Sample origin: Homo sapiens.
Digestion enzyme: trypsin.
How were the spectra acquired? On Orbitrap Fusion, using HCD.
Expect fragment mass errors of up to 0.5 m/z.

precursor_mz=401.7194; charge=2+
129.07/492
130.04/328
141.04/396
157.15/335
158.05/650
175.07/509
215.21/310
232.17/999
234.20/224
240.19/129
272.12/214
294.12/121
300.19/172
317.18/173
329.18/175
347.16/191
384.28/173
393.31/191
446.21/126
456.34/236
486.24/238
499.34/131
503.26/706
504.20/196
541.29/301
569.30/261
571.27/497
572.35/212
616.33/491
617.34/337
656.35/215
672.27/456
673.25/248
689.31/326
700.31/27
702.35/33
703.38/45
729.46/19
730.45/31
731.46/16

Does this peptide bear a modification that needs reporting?
No modification to report.

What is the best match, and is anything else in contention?
#1 ETQPISK - good

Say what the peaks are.
129.07 [y1-18]; 234.20 [y2]; 329.18 [y3-18]; 347.16 [y3]; 456.34 [b4]; 569.30 [b5]; 572.35 [y5]; 656.35 [b6]

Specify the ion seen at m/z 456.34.
m/z 456.34 is assigned as b4, that is, the first 4 residues (ETQP), charge 1+.

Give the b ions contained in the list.
b4, b5 and b6.

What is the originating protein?
Xaa-Pro aminopeptidase 1 (XPNPEP1, Q9NQW7), residues 615 to 621.

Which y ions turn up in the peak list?
y2, y3 and y5.